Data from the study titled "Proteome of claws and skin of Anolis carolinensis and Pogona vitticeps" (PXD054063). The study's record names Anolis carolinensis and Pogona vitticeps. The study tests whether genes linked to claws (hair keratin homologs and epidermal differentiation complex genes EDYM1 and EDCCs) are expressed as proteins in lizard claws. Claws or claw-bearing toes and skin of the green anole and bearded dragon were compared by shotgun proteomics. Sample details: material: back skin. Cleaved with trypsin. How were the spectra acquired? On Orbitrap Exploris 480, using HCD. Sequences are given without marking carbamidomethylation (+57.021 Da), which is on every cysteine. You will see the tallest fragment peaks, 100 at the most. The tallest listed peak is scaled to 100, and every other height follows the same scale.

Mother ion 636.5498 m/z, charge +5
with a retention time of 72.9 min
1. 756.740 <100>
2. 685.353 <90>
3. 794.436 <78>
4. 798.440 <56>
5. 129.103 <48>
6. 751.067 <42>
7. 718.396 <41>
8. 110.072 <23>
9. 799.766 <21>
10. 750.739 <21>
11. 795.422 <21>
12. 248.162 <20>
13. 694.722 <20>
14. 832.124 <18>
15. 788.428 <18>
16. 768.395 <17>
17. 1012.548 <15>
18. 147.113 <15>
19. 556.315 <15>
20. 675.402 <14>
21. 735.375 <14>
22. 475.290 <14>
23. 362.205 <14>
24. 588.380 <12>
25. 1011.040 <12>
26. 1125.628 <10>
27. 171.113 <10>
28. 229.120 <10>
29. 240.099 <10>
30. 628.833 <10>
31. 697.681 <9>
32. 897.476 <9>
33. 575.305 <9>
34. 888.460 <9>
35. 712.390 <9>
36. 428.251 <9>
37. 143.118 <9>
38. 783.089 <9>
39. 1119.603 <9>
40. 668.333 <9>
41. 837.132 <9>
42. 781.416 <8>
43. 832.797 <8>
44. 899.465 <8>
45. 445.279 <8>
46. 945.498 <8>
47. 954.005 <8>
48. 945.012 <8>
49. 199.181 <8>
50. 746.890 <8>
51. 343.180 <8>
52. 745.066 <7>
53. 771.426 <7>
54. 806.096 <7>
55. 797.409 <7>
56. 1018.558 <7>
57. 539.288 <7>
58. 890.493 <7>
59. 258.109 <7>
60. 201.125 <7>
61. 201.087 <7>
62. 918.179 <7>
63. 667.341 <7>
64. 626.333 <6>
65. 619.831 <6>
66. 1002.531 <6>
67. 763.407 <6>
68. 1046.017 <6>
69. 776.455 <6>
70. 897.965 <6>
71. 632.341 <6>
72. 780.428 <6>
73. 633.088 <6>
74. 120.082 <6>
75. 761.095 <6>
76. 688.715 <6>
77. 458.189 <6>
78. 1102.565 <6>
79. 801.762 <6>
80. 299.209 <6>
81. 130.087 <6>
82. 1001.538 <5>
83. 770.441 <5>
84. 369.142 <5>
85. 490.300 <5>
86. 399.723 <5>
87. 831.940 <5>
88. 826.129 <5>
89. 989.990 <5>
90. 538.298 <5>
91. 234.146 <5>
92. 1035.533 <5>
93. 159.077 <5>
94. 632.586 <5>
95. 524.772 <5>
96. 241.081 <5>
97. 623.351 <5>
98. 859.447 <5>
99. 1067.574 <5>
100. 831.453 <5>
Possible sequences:
1. KVAEQELLDASERVQLLHTQNTSLINTK, probability 99%
PTMs: none | Error: +4.2 ppm | Share of listed intensity explained: 62% | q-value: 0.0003 | Stretches of unproven order: K1-A3, S11-L17
Ions assigned:
- Imm-H, 110.072
- y1-H2O, 129.103
- y1-NH3, 130.087
- internal VA-CO, 143.118
- y1, 147.113
- internal AS, 159.077
- internal VA, 171.113
- internal AE, 201.087
- internal SL, 201.125
- internal LD, 229.120
- internal EQ-H2O, 240.099
- y2, 248.162
- internal EQ, 258.109
- b3, 299.209
- b6++, 343.180
- y3, 362.205
- b7++, 399.723
- b4, 428.251
- internal AEQE, 458.189
- y4, 475.290
- b5-H2O, 538.298
- b5-NH3, 539.288
- b5, 556.315
- y5, 588.380
- y11-H2O++, 619.831
- y11++, 628.833
- b6-H2O, 667.341
- b6-NH3, 668.333
- y6, 675.402
- b6, 685.353
- y18+++, 694.722
- y19+++, 718.396
- y20+++, 756.740
- a7, 770.441
- y7, 776.455
- b7-H2O, 780.428
- b7-NH3, 781.416
- y21+++, 794.436
- b7, 798.440
- b21+++, 801.762
- y22+++, 832.124
- y8, 890.493
- y9-NH3, 1001.538
- y9, 1018.558
- y10-NH3, 1102.565
- y10, 1119.603